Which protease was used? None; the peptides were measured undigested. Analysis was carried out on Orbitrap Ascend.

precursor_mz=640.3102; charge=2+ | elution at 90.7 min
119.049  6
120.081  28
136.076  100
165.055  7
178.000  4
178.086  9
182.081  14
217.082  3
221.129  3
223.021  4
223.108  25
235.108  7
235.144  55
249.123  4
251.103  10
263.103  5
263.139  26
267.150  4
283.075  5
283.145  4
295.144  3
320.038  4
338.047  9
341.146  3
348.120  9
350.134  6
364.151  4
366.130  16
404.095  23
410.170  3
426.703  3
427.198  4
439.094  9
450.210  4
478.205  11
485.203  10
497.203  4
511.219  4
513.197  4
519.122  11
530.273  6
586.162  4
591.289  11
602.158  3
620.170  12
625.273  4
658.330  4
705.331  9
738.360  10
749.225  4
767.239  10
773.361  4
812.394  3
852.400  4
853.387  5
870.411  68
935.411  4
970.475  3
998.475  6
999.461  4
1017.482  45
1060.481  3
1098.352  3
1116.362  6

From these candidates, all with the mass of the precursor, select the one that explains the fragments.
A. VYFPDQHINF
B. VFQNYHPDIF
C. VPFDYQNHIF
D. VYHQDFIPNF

Option: A; peptide: VYFPDQHINF. Matches among the b and y ions: 6 for A, 0 for B, 2 for C and 2 for D.

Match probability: 99%
Peaks accounted for:
- Imm-F, 120.08
- Imm-Y, 136.08
- a2, 235.14
- y2-NH3, 263.10
- b2, 263.14
- int PDQ, 341.15
- y7-H2O^2+, 426.70
- y7-NH3^2+, 427.20
- int PDQH, 478.21
- y4, 530.27
- int PDQHI, 591.29
- y5, 658.33
- int PDQHIN, 705.33
- y6, 773.36
- y7-H2O, 852.40
- y7-NH3, 853.39
- y7, 870.41
- y8-H2O, 999.46
- y8, 1017.48